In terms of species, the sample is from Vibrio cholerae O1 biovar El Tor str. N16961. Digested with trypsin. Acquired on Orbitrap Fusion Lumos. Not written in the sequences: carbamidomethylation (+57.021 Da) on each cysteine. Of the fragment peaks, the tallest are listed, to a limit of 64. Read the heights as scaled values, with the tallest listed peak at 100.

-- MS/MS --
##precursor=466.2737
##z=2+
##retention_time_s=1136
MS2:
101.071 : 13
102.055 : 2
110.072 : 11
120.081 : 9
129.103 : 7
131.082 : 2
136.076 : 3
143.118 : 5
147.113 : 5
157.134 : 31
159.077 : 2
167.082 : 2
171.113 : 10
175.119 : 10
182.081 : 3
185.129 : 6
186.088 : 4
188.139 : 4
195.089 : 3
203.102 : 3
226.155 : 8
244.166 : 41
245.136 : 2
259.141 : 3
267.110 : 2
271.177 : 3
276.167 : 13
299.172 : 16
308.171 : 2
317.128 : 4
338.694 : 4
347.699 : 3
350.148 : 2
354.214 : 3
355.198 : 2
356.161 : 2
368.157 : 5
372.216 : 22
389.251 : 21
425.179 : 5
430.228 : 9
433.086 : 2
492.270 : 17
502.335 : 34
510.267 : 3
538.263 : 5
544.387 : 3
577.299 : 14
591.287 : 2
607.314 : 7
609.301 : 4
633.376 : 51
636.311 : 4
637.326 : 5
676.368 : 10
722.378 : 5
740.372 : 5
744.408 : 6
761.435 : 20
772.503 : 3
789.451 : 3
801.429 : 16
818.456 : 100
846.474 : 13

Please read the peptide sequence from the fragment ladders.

Converting the precursor at m/z 466.2737 (2+) to neutral mass gives 930.533 Da.

Stepping through the y ions from the C-terminus, beginning from water plus a proton (19.018):
y1 175.119: +156.101 = R
y2 276.167: +101.048 = T
y3 389.251: +113.084 = L/I
y4 502.335: +113.084 = L/I
y5 633.376: +131.041 = M
y6 761.435: +128.059 = Q
y7 818.456: +57.021 = G
Remainder from the last y ion to MH+: 113.08 = L/I

b ions read from the N-terminal end; the starting point is a proton (1.007):
b2 171.113: +170.106 = tentatively A + V, or G + L/I, order unknown
b3 299.172: +128.059 = Q

The peptide matched here is IGQMLLTR; its mass is calculated as 930.532 Da. These steps cannot tell L from I.

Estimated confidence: 99%
Ion assignments: 175.119: y1; 276.167: y2; 389.251: y3; 502.335: y4; 633.376: y5; 761.435: y6; 818.456: y7; 171.113: b2; 299.172: b3; 259.141: y2-NH3; 744.408: y6-NH3; 372.216: y6-H2O++; 801.429: y7-NH3; 143.118: a2; 271.177: a3; 186.088: GQ internal; 317.128: GQM internal; 101.071: imm. Q
Probably co-isolated: ALTEHGIVFGEPK/3 at m/z 466.59, with 147.113: y1; 185.129: b2; 244.166: y2; 430.228: y4; 577.299: y5; 609.301: b6; 676.368: y6; 789.451: y7; 846.474: y8